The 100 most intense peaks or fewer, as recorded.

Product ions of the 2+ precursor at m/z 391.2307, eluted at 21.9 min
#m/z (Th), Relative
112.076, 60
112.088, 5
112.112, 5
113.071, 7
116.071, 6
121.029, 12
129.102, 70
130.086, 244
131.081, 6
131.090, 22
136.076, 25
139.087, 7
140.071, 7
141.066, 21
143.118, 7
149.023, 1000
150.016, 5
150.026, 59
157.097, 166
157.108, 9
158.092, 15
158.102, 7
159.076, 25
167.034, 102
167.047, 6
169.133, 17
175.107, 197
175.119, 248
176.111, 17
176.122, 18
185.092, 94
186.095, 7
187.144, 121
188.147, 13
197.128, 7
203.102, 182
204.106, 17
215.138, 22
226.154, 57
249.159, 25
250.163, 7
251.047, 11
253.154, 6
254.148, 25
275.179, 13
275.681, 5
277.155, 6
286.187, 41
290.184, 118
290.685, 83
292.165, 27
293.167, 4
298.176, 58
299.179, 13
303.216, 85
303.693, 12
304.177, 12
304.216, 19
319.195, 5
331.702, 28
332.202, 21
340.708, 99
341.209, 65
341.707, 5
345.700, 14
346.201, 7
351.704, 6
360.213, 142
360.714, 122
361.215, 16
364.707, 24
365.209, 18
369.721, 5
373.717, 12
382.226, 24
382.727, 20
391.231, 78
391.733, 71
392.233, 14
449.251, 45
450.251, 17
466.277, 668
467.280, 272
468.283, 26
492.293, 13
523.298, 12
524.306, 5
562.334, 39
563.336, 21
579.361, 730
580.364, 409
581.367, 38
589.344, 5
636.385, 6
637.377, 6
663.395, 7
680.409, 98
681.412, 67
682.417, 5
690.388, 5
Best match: TTIYKR
Assignment confidence: very high, 99%
Competing matches: none found
Chemical formula: C35H60N10O10
Calculated monoisotopic mass: 780.4494 Da
Explained intensity: 64%
Source protein: Proliferation-associated protein 2G4 (PA2G4, Q9UQ80)
Taxon: Homo sapiens
Measured neutral mass: 780.447 Da
Peaks accounted for: 175.119: y1 | 303.216: y2 | 466.277: y3 | 579.361: y4 | 290.184: y4++ | 680.409: y5 | 340.708: y5++ | 203.102: b2 | 304.177: b5++ | 157.108: y1-H2O | 158.092: y1-NH3 | 286.187: y2-NH3 | 449.251: y3-NH3 | 562.334: y4-NH3 | 331.702: y5-H2O++ | 185.092: b2-H2O | 298.176: b3-H2O | 175.107: a2 | 382.226: parent-H2O++ | 391.231: parent++ | 187.144: internal TI-CO | 197.128: internal TI-H2O | 215.138: internal TI | 249.159: internal IY-CO | 277.155: internal IY | 292.165: internal YK | 112.088: imm. R-NH3 | 136.076: imm. Y | 176.111: a2 M+1 | 176.122: y1 M+1 | 186.095: b2-H2O M+1 | 188.147: internal TI-CO M+1 | 204.106: b2 M+1 | 250.163: internal IY-CO M+1 | 290.685: y4++ M+1 | 293.167: internal YK M+1 | 299.179: b3-H2O M+1 | 332.202: y5-H2O++ M+1 | 341.209: y5++ M+1 | 341.707: y5++ M+2 | 382.727: parent-H2O++ M+1 | 391.733: parent++ M+1 | 392.233: parent++ M+2 | 450.251: y3-NH3 M+1 | 467.280: y3 M+1 | 468.283: y3 M+2 | 563.336: y4-NH3 M+1 | 580.364: y4 M+1 | 581.367: y4 M+2 | 681.412: y5 M+1 | 682.417: y5 M+2

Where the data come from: The specimen is from Homo sapiens. Enzyme: trypsin. The peptide ions were fragmented by HCD.